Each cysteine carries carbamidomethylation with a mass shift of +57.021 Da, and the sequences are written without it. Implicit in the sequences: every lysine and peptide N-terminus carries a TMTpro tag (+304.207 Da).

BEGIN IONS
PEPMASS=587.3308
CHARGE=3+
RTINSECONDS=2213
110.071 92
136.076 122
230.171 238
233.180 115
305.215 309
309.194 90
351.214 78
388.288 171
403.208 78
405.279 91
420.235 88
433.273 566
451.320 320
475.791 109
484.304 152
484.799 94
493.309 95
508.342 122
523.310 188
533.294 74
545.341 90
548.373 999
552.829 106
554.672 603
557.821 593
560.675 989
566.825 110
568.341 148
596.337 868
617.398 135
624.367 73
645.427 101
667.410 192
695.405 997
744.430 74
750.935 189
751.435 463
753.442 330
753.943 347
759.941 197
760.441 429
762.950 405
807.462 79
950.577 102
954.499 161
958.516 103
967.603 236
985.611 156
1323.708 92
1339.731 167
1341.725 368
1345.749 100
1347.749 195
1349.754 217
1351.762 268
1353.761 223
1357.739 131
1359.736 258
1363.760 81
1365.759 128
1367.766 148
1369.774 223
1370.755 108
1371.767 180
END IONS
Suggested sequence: QYVPPRS(ph)PK - high
Modified residues: phosphorylation on S7; Molecular formula: C65[13C]14H129N16[15N]4O22P; Monoisotopic mass: 1758.9679 Da; Mass error: +1.5 ppm; From protein: La-related protein 4 (LARP4, Q71RC2); Protein positions: 716-724; Organism: Homo sapiens; Peptide ends: one end was not made by the enzyme; Order taken from the database: P4-R6
Peak labels:
451.320 → y1
548.373 → y2
533.294 → y6 2+
433.273 → b1
596.337 → b2
695.405 → b3
523.310 → b6 2+
617.398 → y3-H3PO4
967.603 → y6-H3PO4
484.304 → y6-H3PO4 2+
557.821 → b7-H3PO4 2+
405.279 → a1
568.341 → a2
667.410 → a3
554.672 → precursor-H3PO4 3+
351.214 → PPR internal
136.076 → Y immonium
305.215 → intact tag

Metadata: Organism of origin: Homo sapiens. The sample: strain: HEC-50B; material: cells; time: 12 days culture; extract: phosphopeptides (Fe-NTA enrichment); mixed conditions: wild type and MAPK14 knockout, 2D monolayer and 3D spheroid; fraction: 3. The protein sample was treated with trypsin for digestion. Run on Orbitrap Exploris 480, fragmented with HCD.